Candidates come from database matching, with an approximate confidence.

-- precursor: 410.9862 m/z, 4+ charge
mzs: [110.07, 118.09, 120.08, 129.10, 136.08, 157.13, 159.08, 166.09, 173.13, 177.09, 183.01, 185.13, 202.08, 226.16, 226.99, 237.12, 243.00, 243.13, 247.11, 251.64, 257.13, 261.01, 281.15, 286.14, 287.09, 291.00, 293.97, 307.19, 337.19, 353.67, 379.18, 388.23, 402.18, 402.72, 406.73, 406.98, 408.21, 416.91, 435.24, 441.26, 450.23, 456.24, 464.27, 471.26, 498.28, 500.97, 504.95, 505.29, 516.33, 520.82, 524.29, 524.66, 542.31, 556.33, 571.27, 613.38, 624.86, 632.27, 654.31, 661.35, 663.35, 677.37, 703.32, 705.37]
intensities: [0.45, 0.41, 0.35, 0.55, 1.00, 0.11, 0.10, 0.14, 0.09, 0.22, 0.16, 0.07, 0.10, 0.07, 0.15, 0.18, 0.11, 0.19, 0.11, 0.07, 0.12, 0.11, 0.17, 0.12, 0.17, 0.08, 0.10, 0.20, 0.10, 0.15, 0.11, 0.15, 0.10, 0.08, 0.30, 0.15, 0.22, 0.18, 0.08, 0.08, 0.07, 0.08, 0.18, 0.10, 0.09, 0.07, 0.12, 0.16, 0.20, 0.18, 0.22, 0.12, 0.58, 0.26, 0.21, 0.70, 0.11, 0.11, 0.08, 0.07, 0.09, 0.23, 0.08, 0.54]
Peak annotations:
y(4)+: 388.23
y(5)+ +K: 516.33
y(6)+ +P: 613.38
y(6)++: 307.19
y(9)++ +SNL: 464.27
y(10)++ +L: 520.82
y(11)++ +A: 556.33
y(12)++ +H: 624.86
y(12)+++: 416.91
y(14)+++ +TY: 504.95
b(4)-NH3++: 257.13
parent-NH3++++: 406.73
int(TYH): 402.18
immonium H: 110.07
immonium Y: 136.08
parent-NH3++++ M+1: 406.98
y(14)+++ M+1: 505.29
Proposed peptide: KTYHALSNLPKARAA - high
Mods: none | Elemental formula: C73H121N23O20 | Error: -0.1 ppm | Observed mass: 1639.916 Da

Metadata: Organisms in this study: Escherichia coli and Homo sapiens. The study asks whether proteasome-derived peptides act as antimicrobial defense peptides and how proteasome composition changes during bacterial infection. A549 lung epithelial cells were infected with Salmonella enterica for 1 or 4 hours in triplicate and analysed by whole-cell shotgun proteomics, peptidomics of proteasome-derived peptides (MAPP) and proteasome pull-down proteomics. Sample conditions: strain: A549; material: cells. Protease digestion: not performed. For these measurements the instrument was Orbitrap Exploris 480 and fragmentation was done by HCD.